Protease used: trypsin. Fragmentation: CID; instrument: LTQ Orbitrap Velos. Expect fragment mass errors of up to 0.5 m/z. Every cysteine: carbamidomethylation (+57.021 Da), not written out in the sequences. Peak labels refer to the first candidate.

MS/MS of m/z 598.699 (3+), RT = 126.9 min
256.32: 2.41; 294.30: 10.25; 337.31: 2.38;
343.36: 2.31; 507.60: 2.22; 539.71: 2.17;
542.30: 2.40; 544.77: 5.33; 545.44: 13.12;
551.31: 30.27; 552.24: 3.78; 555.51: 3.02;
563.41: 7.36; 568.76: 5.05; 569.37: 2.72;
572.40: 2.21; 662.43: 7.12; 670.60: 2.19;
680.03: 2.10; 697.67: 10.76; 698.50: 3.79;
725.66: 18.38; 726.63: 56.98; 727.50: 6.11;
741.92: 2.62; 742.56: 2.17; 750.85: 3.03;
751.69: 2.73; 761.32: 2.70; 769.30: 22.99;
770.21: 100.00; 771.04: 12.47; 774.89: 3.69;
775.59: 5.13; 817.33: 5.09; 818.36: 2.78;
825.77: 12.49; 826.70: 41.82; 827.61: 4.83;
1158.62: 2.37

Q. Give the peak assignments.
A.
256.32	b_3
294.30	y_2
545.44	y_15-H2O³⁺
551.31	y_15³⁺
662.43	y_11²⁺
670.60	y_5
697.67	y_12²⁺
726.63	y_13²⁺
750.85	b_15²⁺
770.21	y_14²⁺
826.70	y_15²⁺

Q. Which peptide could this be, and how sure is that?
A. AALSGANVLTLIEK(+4)DIR(+6)
Probability: 0.99
Alternatives: -

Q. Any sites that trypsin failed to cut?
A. None.

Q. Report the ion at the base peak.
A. The signal at m/z 770.21 corresponds to y_14²⁺, namely the last 14 residues (SGANVLTLIEKDIR), charge 2+.